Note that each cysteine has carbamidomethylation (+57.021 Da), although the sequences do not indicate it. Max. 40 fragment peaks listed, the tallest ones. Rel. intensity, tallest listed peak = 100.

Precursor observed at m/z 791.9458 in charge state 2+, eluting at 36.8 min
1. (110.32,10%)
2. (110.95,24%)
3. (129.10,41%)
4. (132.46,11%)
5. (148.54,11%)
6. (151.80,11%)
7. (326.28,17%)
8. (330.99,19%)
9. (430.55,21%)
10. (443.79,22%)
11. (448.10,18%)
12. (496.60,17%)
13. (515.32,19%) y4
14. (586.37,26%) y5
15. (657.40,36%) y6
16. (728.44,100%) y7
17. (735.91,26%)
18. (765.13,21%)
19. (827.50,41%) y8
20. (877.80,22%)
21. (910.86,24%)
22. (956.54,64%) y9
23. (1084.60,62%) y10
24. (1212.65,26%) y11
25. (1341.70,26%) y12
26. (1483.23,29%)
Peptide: LKEQQEVAAAVIQR
Posterior probability: 95%
Other possibilities: -
Chemical formula: C68H119N21O22
Calculated monoisotopic mass: 1581.8839 Da
Mass error: -4.3 ppm
Cleavages seen: 9 of 13
Observed mass: 1581.877 Da

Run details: Taxonomy: Homo sapiens. Proteins were digested with trypsin. The peptide ions were fragmented by HCD.